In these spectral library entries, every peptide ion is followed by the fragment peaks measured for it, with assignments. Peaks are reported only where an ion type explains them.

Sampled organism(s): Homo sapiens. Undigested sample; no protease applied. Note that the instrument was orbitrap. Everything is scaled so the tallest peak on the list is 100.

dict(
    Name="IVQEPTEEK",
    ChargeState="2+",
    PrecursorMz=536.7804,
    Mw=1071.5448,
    m_z=np.array([84.045,86.097,101.071,129.103,185.165,199.108,213.160,228.134,230.114,240.098,258.109,258.146,276.156,310.139,328.149,341.219,457.194,506.252,585.292,603.299,714.328,732.343,842.390,843.379,860.398,959.472]),
    rel_int=np.array([7,84,17,5,90,4,24,6,5,5,10,5,9,5,5,7,13,5,7,100,23,19,50,53,40,15]),
    label=["E-H2O immonium","L/I immonium","Q immonium","y1-H2O","a2","int. PT","b2","int. VQ","int. QE-CO","int. QE-H2O","int. QE","y2-H2O","y2","int. EPT-H2O","int. EPT","b3","int. EPTE","y4","y5-H2O","y5","y6-H2O","y6","y7-H2O","y7-NH3","y7","y8"]
)
Assignment confidence: high, 99%

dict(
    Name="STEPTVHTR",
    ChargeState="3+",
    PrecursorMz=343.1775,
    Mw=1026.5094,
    m_z=np.array([72.082,74.061,84.045,102.056,110.072,161.092,171.077,175.120,189.087,203.103,207.117,213.087,231.098,256.650,276.167,395.215,413.226,512.295,613.343,710.393,821.428]),
    rel_int=np.array([21,15,14,14,21,25,15,21,15,16,16,10,6,5,24,6,58,33,62,100,54]),
    label=["V immonium","T immonium","E-H2O immonium","E immonium","H immonium","a2","b2-H2O","y1","b2","int. TE-CO","y3++","int. TE-H2O","int. TE","y4++","y2","y3-H2O","y3","y4","y5","y6","y7-H2O"]
)
Assignment confidence: high, 99%

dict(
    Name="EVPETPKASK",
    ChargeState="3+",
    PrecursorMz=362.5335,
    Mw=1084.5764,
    m_z=np.array([84.045,84.082,102.056,129.102,130.086,147.113,199.108,201.124,211.107,226.155,227.103,229.118,234.145,265.669,305.184,316.191,328.149,433.275,512.319,530.332,613.366,631.380,742.407,760.417,839.463,857.473]),
    rel_int=np.array([4,7,4,10,2,3,13,26,4,4,13,2,3,2,5,2,4,5,2,11,2,14,9,10,14,100]),
    label=["E-H2O immonium","K-NH3 immonium","a1","y1-H2O","y1-NH3","y1","int. TP","a2","b2-H2O","int. PK","int. PE","b2","y2","y5++","y3","y6++","int. PET","y4","y5-H2O","y5","y6-H2O","y6","y7-H2O","y7","y8-H2O","y8"]
)
Assignment confidence: high, 99%

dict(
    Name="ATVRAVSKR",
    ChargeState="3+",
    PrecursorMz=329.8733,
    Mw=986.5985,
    m_z=np.array([74.061,84.082,112.088,145.097,155.082,173.093,175.119,358.731,390.248,399.754,449.786,560.353,699.426,815.527,899.539,916.571]),
    rel_int=np.array([5,10,3,10,3,7,17,4,9,4,3,4,3,63,11,100]),
    label=["T immonium","K-NH3 immonium","R-NH3 immonium","a2","b2-H2O","b2","y1","y6++","y3","y7-NH3++","y8-H2O++","y5","y6-NH3","y7","y8-NH3","y8"]
)
Assignment confidence: high, 99%

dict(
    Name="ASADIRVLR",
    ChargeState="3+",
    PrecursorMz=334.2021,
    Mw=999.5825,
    m_z=np.array([72.082,86.097,131.082,159.077,175.119,387.270,526.345,656.456,754.459,771.484,842.520,929.554]),
    rel_int=np.array([7,28,13,10,11,3,4,100,4,9,24,68]),
    label=["V immonium","L/I immonium","a2","b2","y1","y3","y4-NH3","y5","y6-NH3","y6","y7","y8"]
)
Assignment confidence: high, 99%